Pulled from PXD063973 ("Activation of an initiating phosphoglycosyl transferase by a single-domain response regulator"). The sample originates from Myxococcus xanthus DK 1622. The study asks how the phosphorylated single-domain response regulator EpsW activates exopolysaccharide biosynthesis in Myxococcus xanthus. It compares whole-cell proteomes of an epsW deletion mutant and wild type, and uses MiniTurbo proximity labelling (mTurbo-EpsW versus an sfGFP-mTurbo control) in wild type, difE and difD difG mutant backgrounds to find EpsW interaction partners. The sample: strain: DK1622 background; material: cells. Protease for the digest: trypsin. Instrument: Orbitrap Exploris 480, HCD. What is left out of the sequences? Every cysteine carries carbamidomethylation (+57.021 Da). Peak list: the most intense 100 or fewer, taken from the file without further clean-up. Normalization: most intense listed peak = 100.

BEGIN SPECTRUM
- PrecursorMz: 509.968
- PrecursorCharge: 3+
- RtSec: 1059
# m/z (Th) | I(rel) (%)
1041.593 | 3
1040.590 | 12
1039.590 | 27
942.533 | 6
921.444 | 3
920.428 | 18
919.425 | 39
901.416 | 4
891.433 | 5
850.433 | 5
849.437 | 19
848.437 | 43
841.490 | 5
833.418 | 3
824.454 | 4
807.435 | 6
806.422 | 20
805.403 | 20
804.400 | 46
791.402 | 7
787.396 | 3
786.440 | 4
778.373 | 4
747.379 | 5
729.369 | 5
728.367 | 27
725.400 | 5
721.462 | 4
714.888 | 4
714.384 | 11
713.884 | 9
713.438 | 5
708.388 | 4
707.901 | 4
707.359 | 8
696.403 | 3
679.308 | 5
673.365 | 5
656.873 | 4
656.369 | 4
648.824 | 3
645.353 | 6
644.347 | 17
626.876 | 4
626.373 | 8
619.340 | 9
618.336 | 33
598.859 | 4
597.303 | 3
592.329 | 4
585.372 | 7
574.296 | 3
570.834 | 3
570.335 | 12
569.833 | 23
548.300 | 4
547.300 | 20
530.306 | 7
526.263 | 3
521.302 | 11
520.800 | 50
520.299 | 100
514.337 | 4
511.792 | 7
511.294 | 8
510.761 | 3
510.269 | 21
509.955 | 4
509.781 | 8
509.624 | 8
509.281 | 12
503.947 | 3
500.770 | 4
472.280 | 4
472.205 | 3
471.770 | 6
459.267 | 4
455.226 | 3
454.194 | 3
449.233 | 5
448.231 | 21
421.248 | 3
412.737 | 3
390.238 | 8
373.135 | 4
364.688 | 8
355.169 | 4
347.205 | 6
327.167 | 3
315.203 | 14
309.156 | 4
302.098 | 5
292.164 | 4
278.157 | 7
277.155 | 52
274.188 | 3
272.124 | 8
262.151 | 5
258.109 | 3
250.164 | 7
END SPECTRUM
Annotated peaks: y3 +PAK 315.20; y5 +AK 514.34; y6 +A 585.37; y8 +QQ 841.49; y8 2+ 421.25; y9 +T 942.53; y9 2+ 471.77; y10 +P 1039.59; y10 2+ 520.30; y11 2+ +V 569.83; y12 2+ +I 626.37; y13 2+ +Y 707.90; b2 +IY 277.16; b3 +I 390.24; y7-NH3 696.40; y8-NH3 2+ 412.74; PTQ-H2O internal 309.16; PTQ internal 327.17; PTQQ internal 455.23; PTQQA internal 526.26; PTQQAA internal 597.30; b2 isotope 278.16; y10 2+ isotope 520.80; y10 2+ 2nd isotope 521.30; y11 2+ isotope 570.34; y11 2+ 2nd isotope 570.83; y12 2+ isotope 626.88; y10 isotope 1040.59; y10 2nd isotope 1041.59
Suggested sequence: IYIVPTQQAAKPAK [99%]
PTMs: none
Calculated monoisotopic mass: 1526.8821 Da
Cleavages seen: 9 of 13
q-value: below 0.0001
Source protein: Uncharacterized protein (MXAN_2674, Q1D8Y2)
Protein positions: 112-125
Measured neutral mass: 1526.882 Da
Probable second peptide in the scan: VDGEAVWSR, 2+, precursor 509.75. Ions: y2 262.15; b3 272.12; y3 448.23; b5 472.21; y4 547.30; y5 618.34; y6 747.38; y7 804.40; y8 919.43